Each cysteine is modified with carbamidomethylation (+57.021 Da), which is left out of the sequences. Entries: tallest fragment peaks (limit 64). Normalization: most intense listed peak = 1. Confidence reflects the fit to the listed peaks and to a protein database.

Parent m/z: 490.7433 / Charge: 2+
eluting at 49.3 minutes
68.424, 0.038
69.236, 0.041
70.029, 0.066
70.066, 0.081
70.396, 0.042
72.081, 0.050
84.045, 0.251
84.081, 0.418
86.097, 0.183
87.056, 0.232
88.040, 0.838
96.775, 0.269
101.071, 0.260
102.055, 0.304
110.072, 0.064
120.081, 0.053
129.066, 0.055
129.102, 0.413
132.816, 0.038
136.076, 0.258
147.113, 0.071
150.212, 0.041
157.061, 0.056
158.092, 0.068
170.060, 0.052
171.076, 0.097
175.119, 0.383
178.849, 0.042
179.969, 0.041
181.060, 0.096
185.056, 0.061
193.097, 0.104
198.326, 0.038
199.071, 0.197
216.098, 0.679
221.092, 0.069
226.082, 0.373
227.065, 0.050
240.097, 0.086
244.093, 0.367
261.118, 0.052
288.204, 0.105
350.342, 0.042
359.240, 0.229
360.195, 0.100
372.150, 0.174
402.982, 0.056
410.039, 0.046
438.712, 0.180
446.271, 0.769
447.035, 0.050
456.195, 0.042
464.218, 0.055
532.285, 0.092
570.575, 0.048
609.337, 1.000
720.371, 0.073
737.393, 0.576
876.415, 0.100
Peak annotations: {"y1 +R": 175.119, "y2 +L": 288.204, "y3 +A": 359.240, "y4 +S": 446.271, "y5 +Y": 609.337, "y6 +Q": 737.393, "b2 +NE": 244.093, "b3 +Q": 372.150, "y1-NH3": 158.092, "y6-NH3": 720.371, "y6-H2O++": 360.195, "b2-H2O": 226.082, "b2-NH3": 227.065, "a1": 87.056, "a2": 216.098, "immonium E-H2O": 84.045, "immonium L/I": 86.097, "immonium Q": 101.071, "immonium E": 102.055, "immonium Y": 136.076}
First choice: NEQYSALR
Confidence: almost certain
Other possibilities: n/a
Elemental formula: C41H65N13O15 | Share of listed intensity explained: 60% | Bond coverage: 6 of 7 | Organism: Escherichia coli

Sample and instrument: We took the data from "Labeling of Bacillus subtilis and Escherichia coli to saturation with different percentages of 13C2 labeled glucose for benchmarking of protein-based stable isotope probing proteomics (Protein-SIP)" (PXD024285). Organisms in this study: Escherichia coli and Bacillus subtilis subsp. subtilis 6051-HGW. Experimental condition: strain: K12; material: cells; medium: M9 minimal medium with glucose; treatment: glucose-2-13C labeling; dose: 0% 13C2 glucose (natural abundance). Enzyme: trypsin. Instrument: Q Exactive Plus; fragmentation: HCD.